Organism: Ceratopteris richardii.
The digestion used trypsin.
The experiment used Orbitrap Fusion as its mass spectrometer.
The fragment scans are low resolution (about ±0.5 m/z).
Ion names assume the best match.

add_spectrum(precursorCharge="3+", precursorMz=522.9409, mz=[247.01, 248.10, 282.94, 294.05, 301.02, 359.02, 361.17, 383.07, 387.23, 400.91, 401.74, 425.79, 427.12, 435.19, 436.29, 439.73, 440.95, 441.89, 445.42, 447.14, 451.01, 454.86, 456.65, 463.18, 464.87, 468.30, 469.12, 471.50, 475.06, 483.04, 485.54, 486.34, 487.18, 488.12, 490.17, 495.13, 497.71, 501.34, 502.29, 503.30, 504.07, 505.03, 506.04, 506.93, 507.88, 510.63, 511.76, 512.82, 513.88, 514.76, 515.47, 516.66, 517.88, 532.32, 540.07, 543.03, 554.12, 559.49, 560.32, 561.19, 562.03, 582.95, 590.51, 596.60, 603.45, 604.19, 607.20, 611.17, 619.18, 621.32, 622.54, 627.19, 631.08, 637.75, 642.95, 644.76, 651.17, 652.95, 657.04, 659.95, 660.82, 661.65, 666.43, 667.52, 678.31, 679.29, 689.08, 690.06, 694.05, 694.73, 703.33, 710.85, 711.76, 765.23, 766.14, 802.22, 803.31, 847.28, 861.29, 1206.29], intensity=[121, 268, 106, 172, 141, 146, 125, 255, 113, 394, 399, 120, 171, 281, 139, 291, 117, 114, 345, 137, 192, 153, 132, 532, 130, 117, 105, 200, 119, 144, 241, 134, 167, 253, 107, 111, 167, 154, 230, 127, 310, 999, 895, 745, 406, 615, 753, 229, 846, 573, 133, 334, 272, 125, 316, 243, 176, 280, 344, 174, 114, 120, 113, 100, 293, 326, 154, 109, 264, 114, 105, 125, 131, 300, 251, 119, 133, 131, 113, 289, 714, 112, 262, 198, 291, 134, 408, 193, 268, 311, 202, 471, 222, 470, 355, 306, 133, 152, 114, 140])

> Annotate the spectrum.
* 247.01 = b2
* 248.10 = y2
* 361.17 = y3
* 383.07 = y7++
* 401.74 = b7++
* 439.73 = y8++
* 445.42 = b8++
* 504.07 = y9++
* 554.12 = b10++
* 604.19 = b11++
* 607.20 = y5
* 660.82 = y12++
* 678.31 = y6
* 679.29 = y6 iso1
* 689.08 = b6
* 690.06 = b6 iso1
* 710.85 = b13++
* 765.23 = y7
* 802.22 = b7
* 803.31 = b7 iso1
* 1206.29 = b11

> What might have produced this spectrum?
VFSPEEISAM[Oxidation]VLTK [0.99]

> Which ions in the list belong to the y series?
y2, y3, y5, y6, y7, y8, y9 and y12.

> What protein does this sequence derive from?
Luminal-binding protein 5 (KP509_32G054900, A0A8T2QVH8), residues 161 to 174 (not unique: other genes encoding it, 1).

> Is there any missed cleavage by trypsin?
It has none.

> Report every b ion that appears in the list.
b2, b6, b7, b8, b10, b11 and b13.